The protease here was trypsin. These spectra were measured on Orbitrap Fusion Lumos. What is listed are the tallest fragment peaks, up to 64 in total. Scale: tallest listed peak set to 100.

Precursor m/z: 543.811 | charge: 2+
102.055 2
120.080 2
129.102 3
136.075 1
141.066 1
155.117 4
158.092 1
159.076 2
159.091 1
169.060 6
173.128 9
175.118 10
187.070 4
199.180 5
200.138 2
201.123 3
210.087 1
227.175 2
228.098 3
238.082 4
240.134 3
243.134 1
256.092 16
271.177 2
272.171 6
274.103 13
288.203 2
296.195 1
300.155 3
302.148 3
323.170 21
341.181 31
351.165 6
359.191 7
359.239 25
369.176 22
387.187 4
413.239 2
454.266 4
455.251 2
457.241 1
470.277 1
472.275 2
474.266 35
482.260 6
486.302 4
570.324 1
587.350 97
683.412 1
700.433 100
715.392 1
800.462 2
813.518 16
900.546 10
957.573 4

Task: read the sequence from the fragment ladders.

With a charge of 2+, the precursor at m/z 543.811 amounts to 1085.607 Da as a neutral molecule.

y series from the C-terminal end, starting value H2O + H+ (19.018):
y1 175.118: +156.100 = R
y2 288.203: +113.085 = L/I
y3 359.239: +71.036 = A
y4 474.266: +115.027 = D
y5 587.350: +113.084 = L/I
y6 700.433: +113.083 = L/I
y7 813.518: +113.085 = L/I
y8 900.546: +87.028 = S
y9 957.573: +57.027 = G
From the end of the y ladder to the whole peptide (MH+): 129.04 = E

For the b series, read from the N-terminus and start from a proton (1.007):
b 187.070: +186.063 = a gap (could be W, or A + D, or E + G, in either order)
b 274.103: +87.033 = S
b 387.187: +113.084 = L/I

The match is the peptide EGSIILDAIR. Its calculated mass is 1085.608 Da. The steps do not tell L from I, so the letters chosen there are not shown by the ladders.

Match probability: 99%
Fragment annotation: [(175.12, "y1"), (288.20, "y2"), (359.24, "y3"), (474.27, "y4"), (587.35, "y5"), (700.43, "y6"), (813.52, "y7"), (900.55, "y8"), (957.57, "y9"), (187.07, "b2"), (274.10, "b3"), (387.19, "b4"), (158.09, "y1-17"), (271.18, "y2-17"), (457.24, "y4-17"), (570.32, "y5-17"), (683.41, "y6-17"), (169.06, "b2-18"), (256.09, "b3-18"), (369.18, "b4-18"), (482.26, "b5-18"), (102.06, "a1"), (159.08, "a2"), (359.19, "a4"), (173.13, "SI-28 internal"), (199.18, "II-28 internal"), (201.12, "SI internal"), (227.18, "II internal"), (300.16, "LDA internal"), (413.24, "ILDA internal")]